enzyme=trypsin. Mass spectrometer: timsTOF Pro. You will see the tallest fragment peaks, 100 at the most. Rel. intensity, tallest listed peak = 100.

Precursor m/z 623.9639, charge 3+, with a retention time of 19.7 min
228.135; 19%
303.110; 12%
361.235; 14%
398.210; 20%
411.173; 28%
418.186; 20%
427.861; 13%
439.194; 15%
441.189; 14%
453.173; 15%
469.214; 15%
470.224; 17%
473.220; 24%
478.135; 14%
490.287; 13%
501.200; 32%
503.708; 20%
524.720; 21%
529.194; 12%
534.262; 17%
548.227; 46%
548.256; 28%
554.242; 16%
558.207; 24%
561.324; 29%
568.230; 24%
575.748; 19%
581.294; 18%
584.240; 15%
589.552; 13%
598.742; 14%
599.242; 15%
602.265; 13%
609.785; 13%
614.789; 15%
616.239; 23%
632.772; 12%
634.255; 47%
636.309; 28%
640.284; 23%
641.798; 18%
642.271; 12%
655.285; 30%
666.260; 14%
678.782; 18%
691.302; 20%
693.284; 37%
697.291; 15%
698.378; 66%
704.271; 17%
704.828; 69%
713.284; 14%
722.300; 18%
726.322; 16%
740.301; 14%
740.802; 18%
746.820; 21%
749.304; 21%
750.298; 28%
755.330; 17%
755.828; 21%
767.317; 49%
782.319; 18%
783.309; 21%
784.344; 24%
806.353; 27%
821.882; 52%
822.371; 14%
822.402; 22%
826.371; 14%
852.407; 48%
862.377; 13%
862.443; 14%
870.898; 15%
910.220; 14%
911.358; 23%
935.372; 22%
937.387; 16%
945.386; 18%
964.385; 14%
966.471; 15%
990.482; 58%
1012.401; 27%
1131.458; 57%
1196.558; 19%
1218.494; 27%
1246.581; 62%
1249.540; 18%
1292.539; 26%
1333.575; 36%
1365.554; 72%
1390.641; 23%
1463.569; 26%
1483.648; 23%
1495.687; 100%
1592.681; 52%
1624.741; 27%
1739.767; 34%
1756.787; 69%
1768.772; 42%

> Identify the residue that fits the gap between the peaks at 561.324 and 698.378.
The match is histidine (H): gap 137.054, residue mass 137.059.

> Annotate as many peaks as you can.
228.135  b2
439.194  internal HAET
490.287  y4
548.256  y14+++
561.324  y5
581.294  b5-H2O
636.309  y11++
655.285  b11++
698.378  y6
704.828  y12++
726.322  b7-NH3
746.820  b13-NH3++
755.330  b13++
755.828  b13++ isotope
821.882  y14++
990.482  y8
1196.558  y10-H2O
1292.539  b11-NH3
1390.641  y12-H2O
1495.687  y13
1592.681  b14-H2O
1624.741  y14-H2O
1739.767  y15-NH3
1756.787  y15

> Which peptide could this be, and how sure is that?
- LNFSHGSHEYHAETIK, 99%